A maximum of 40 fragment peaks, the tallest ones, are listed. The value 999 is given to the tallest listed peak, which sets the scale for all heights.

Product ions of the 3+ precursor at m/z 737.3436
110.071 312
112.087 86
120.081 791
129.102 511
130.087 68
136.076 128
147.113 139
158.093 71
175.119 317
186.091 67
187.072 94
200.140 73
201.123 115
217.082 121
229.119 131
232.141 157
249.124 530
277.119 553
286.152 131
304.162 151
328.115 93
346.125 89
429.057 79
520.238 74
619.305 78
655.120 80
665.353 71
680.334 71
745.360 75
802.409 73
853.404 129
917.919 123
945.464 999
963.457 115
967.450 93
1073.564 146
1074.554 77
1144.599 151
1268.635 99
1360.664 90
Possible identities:
1. FEVESEESEAKPTQVSEER [99%]
Modifications: none
Elemental formula: C92H144N24O39
Theoretical neutral mass: 2209.0023 Da
Precursor error: +3.0 ppm
Share of listed intensity explained: 71%
Bond coverage: 12 of 18
From protein: A-kinase anchoring protein 12 (AKAP12, A0A5F9D6Z9)
Position in protein: 1295-1313
Protein's organism: Oryctolagus cuniculus
Peak labels: 112.087 (R-NH3 immonium), 120.081 (F immonium), 158.093 (y1-NH3), 175.119 (y1), 200.140 (int. AK), 201.123 (int. EV-CO), 217.082 (int. ES), 229.119 (int. EV), 249.124 (a2), 277.119 (b2), 286.152 (y2-H2O), 304.162 (y2), 328.115 (int. ESE-H2O), 346.125 (int. ESE), 520.238 (y4), 619.305 (y5), 745.360 (y13²⁺), 853.404 (y15²⁺), 917.919 (y16²⁺), 945.464 (y8), 967.450 (y17²⁺), 1073.564 (y9), 1144.599 (y10), 1360.664 (y12)

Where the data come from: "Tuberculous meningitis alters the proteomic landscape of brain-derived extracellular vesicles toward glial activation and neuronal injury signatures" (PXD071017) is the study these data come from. Biological source: Oryctolagus cuniculus. Sample conditions: material: brain-derived extracellular vesicles. The peptides come from proteins digested with trypsin. MS instrument: Orbitrap Exploris 240.